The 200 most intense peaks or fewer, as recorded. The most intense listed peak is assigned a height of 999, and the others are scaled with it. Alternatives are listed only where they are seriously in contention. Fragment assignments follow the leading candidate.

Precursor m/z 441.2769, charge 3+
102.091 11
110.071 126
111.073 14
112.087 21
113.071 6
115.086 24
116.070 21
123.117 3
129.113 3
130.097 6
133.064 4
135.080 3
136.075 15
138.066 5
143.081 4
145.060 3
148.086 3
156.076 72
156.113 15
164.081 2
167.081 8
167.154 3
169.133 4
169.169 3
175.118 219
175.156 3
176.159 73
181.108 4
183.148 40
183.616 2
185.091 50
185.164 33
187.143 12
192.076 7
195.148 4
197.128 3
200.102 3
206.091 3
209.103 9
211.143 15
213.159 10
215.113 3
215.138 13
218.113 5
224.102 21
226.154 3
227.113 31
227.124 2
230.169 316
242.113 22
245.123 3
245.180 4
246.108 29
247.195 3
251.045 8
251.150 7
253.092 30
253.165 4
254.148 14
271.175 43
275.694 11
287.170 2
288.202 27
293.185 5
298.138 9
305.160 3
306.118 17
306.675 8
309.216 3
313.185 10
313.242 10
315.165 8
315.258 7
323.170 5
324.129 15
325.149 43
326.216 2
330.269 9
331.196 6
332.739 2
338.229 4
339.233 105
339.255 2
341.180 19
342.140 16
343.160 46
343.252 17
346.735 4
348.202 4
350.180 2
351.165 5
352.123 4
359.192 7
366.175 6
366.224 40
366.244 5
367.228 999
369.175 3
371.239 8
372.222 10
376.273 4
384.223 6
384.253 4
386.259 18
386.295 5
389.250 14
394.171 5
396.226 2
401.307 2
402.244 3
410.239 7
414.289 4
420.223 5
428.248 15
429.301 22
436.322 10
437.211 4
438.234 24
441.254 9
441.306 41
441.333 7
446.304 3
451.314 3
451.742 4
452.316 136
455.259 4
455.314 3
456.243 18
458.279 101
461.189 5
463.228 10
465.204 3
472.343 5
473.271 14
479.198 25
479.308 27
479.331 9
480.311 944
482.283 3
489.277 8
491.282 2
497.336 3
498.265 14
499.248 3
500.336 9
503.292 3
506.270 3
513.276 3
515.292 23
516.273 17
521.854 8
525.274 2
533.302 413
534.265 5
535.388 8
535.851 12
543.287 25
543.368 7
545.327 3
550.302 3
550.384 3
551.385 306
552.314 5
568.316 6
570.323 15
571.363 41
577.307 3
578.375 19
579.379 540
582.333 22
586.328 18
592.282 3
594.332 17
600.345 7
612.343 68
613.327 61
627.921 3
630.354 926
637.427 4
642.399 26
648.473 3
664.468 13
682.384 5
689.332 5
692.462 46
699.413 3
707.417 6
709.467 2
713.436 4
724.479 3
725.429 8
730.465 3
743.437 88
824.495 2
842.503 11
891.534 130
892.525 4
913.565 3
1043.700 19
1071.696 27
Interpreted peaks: 175.118 y1 +R, 288.202 y2 +L, 389.250 y3 +T, 533.302 y5 +SG, 630.354 y6 +P, 743.437 y7 +L, 372.222 y7^2, 842.503 y8 +V, 367.228 b1 +[TMT6plex]-H, 480.311 b2 +I, 579.379 b3 +V, 692.462 b4 +L, 346.735 b4^2, 271.175 y2-17, 371.239 y3-18, 515.292 y5-18, 516.273 y5-17, 612.343 y6-18, 613.327 y6-17, 306.675 y6-18^2, 725.429 y7-18, 824.495 y8-18, 386.259 b5-18^2, 458.279 b7-18^2, 339.233 a1, 452.316 a2, 551.385 a3, 664.468 a4, 145.060 int(SG), 167.081 int(PS-18), 183.148 int(LP-28), 185.091 int(PS), 185.164 int(IV-28), 187.143 int(TL-28), 197.128 int(TL-18), 211.143 int(LP), 213.159 int(IV), 215.138 int(TL), 224.102 int(PSG-18), 242.113 int(PSG), 246.108 int(SGT), 343.160 int(PSGT), 359.192 int(SGTL), 456.243 int(PSGTL), 110.071 H immonium, 112.087 R-17 immonium, 129.113 R immonium, 230.169 tag ion, 111.073 H immonium M+1
Match: [TMT6plex]-HIVLPSGTLR (very strong, 99%)
Theoretical neutral mass: 1320.8081 Da
Taxon: Nematostella vectensis
Measured neutral mass: 1320.809 Da
Stretches of unproven order: S6-G7

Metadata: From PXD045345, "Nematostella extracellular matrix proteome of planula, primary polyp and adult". The origin of the sample is Nematostella vectensis. Sample conditions: material: decellularized mesoglea (extracellular matrix). Proteolysis was carried out with trypsin. Tandem mass spectra were obtained on Q Exactive.